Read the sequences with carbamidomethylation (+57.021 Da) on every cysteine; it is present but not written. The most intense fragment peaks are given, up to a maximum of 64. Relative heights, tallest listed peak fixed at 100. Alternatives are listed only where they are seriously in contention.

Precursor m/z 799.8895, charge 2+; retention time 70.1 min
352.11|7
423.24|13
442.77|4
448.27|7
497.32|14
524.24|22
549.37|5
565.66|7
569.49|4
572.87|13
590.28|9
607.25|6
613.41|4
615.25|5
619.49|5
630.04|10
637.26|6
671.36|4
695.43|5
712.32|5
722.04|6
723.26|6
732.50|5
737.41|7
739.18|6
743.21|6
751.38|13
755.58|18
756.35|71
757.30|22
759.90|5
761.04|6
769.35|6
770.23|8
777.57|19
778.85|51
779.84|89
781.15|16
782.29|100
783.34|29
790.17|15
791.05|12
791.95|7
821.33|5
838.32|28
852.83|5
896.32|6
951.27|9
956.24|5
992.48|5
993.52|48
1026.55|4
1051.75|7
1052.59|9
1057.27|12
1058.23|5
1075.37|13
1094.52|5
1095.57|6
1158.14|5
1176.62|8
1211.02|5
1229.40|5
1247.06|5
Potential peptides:
1. EACWTISNITAGNR[Label:13C(6)], probability 99%
Modified residues: a heavy SILAC label on R14 | Elemental formula: C60[13C]6H105N21O23S | Calculated monoisotopic mass: 1597.7614 Da | Precursor mass error: +1.9 ppm | Share of listed intensity explained: 16% | Bonds covered: 7 of 13 | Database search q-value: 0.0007 | Residues the ladder does not order: E1-W4, T5-I6, G12-R14
Annotated peaks:
352.11|7 y3
423.24|13 y4
442.77|4 unassigned
448.27|7 unassigned
497.32|14 unassigned
524.24|22 y5
549.37|5 unassigned
565.66|7 unassigned
569.49|4 unassigned
572.87|13 unassigned
590.28|9 unassigned
607.25|6 unassigned
613.41|4 unassigned
615.25|5 unassigned
619.49|5 unassigned
630.04|10 b5-H2O
637.26|6 y6
671.36|4 unassigned
695.43|5 unassigned
712.32|5 unassigned
722.04|6 unassigned
723.26|6 unassigned
732.50|5 unassigned
737.41|7 unassigned
739.18|6 unassigned
743.21|6 b6-H2O
751.38|13 y7
755.58|18 unassigned
756.35|71 unassigned
757.30|22 unassigned
759.90|5 unassigned
761.04|6 unassigned
769.35|6 unassigned
770.23|8 unassigned
777.57|19 unassigned
778.85|51 unassigned
779.84|89 unassigned
781.15|16 unassigned
782.29|100 unassigned
783.34|29 unassigned
790.17|15 unassigned
791.05|12 unassigned
791.95|7 unassigned
821.33|5 y8-NH3
838.32|28 y8
852.83|5 unassigned
896.32|6 unassigned
951.27|9 unassigned
956.24|5 unassigned
992.48|5 unassigned
993.52|48 unassigned
1026.55|4 unassigned
1051.75|7 unassigned
1052.59|9 y10
1057.27|12 unassigned
1058.23|5 unassigned
1075.37|13 b9
1094.52|5 unassigned
1095.57|6 unassigned
1158.14|5 unassigned
1176.62|8 b10
1211.02|5 unassigned
1229.40|5 unassigned
1247.06|5 unassigned

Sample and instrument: Sample organism: Mus musculus. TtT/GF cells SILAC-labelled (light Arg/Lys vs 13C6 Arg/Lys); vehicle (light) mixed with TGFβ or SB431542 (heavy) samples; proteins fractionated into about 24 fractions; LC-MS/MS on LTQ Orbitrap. Cleaved with trypsin. Measurements were performed with LTQ Orbitrap as the instrument. Fragments were measured at unit resolution, so match them within 0.5 m/z.